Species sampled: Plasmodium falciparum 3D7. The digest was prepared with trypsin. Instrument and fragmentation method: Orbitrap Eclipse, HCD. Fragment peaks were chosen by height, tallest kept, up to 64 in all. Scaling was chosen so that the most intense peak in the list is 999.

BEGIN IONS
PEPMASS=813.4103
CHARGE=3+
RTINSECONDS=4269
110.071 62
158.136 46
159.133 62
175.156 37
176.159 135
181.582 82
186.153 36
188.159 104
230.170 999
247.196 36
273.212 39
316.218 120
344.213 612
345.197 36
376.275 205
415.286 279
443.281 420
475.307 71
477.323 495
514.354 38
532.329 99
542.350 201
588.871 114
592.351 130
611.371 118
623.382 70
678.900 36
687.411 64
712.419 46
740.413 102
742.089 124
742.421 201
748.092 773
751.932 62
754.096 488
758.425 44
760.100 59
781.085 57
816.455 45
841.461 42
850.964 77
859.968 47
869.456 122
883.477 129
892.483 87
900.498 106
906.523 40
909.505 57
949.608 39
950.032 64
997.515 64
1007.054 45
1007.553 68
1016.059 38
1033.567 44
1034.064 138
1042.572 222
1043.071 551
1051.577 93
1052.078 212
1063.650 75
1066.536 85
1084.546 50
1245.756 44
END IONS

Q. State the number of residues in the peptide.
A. 14 amino acid residues.

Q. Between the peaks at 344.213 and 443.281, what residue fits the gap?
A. For a gap of 99.068, the match is valine (V), with residue mass 99.068.

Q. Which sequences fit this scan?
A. [TMT6plex]-NVVS[Phospho]EEQS[Phospho]INK[TMT6plex]DTK[TMT6plex]
Chance of being right: 99%
Next best: none found

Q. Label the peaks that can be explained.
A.
tag ion	230.170
a1	316.218
b1	344.213
y1	376.275
a2	415.286
b2	443.281
y4++	475.307
y2	477.323
a3	514.354
y5++	532.329
b3	542.350
y6++	588.871
y3	592.351
b4-H3PO4	611.371
y7-H3PO4++	623.382
y8-H3PO4++	687.411
b5-H3PO4	740.413
y9-H3PO4++	751.932
y10-H3PO4++	816.455
b6-H3PO4	869.456
y4	949.608
b7-H3PO4	997.515
y5	1063.650
y7-H3PO4	1245.756

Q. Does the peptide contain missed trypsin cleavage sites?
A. The peptide has 1, after K11.

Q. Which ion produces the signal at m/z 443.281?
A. Assignment for m/z 443.281: b2, i.e. the first 2 residues (NV), charge 1+.

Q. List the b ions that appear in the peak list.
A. b1, b2 and b3.